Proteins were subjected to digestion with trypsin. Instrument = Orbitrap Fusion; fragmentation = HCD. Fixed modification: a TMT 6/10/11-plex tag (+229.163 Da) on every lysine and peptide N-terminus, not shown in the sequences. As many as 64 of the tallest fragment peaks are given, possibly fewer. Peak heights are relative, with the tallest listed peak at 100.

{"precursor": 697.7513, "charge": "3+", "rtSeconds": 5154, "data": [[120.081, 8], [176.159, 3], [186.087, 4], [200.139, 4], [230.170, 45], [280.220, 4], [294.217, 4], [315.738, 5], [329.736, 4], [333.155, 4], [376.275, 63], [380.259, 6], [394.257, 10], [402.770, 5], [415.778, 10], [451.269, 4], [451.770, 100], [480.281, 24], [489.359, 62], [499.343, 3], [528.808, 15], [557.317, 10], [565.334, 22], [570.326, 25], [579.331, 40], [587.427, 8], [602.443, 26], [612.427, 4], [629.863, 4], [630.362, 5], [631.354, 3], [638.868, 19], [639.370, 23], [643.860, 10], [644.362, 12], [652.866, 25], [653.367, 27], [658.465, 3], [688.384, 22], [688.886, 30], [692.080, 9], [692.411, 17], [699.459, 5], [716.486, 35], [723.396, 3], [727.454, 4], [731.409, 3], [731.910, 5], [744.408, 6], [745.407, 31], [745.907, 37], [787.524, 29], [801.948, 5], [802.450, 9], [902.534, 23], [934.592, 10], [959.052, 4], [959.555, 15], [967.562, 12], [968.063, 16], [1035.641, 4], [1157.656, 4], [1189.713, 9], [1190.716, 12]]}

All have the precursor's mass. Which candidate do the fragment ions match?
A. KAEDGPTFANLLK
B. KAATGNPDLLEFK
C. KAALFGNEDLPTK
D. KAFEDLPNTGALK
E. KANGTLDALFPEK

KAEDGPTFANLLK (A). Matched b and y ions per candidate: 24 for A, 7 for B, 5 for C, 12 for D and 5 for E.

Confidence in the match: firm, 99%
Fragment ions: b4²⁺ at 451.770 | y1 at 376.275 | y2 at 489.359 | intact tag at 230.170 | b7²⁺ at 579.331 | b10²⁺ 13C at 745.907 | y4 at 716.486 | b10²⁺ at 745.407 | b9²⁺ 13C at 688.886 | y5 at 787.524 | b8²⁺ 13C at 653.367 | y3 at 602.443 | b8²⁺ at 652.866 | b7-H2O²⁺ at 570.326 | b5²⁺ at 480.281 | b4 at 902.534 | b9²⁺ at 688.384 | prec-NH3³⁺ 13C at 692.411 | b6²⁺ at 528.808 | b5 at 959.555 | b8-H2O²⁺ 13C at 644.362 | y9 13C at 1190.716 | b3²⁺ at 394.257 | y6 at 934.592 | b8-H2O²⁺ at 643.860 | y9 at 1189.713 | prec-NH3³⁺ at 692.080 | b11²⁺ 13C at 802.450 | imm. F at 120.081 | b1 at 587.427 | y4-NH3 at 699.459 | b11²⁺ at 801.948 | b1²⁺ at 294.217 | y7 at 1035.641 | internal-AN at 186.087 | b7 at 1157.656 | b2²⁺ at 329.736 | internal-FAN at 333.155 | b2 at 658.465